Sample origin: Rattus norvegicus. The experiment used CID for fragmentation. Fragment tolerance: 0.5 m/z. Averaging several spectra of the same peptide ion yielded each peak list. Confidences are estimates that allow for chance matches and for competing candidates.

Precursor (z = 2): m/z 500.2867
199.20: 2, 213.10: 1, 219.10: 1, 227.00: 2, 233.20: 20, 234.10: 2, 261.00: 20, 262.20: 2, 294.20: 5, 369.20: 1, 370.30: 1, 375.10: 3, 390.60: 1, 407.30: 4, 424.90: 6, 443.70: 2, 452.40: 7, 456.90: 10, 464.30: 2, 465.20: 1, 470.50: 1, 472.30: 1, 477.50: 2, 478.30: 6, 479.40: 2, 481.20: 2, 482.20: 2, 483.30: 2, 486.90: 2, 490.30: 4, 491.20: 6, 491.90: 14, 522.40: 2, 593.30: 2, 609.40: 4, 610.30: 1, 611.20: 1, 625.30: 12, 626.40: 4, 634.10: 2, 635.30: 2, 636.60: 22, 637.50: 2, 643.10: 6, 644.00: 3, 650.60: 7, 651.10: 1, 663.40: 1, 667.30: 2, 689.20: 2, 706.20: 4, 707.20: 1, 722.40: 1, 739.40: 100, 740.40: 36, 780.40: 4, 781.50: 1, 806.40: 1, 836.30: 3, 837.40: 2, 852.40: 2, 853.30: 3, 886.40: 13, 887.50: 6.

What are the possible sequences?
IFNFALFK
Chance of being right: 0.99

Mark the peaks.
y2 at 294.20; y3 at 407.30; y4 at 478.30; y5 at 625.30; y6 at 739.40; y7 at 886.40; b2 at 261.00; b3 at 375.10; b6 at 706.20; b7 at 853.30; b6-NH3 at 689.20; b7-NH3 at 836.30; a2 at 233.20; parent-H2O++ at 491.20; y4 iso1 at 479.40; y5 iso1 at 626.40; b6 iso1 at 707.20; y6 iso1 at 740.40; b7-NH3 iso1 at 837.40; y7 iso1 at 887.50

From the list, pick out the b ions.
b2, b3, b6 and b7.

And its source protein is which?
Monocarboxylate transporter 10 (Slc16a10, Q91Y77), residues 281 to 288.

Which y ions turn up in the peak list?
y2, y3, y4, y5, y6 and y7.

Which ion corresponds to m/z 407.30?
m/z 407.30 is identified as y3, representing the last 3 residues (LFK), charge 1+.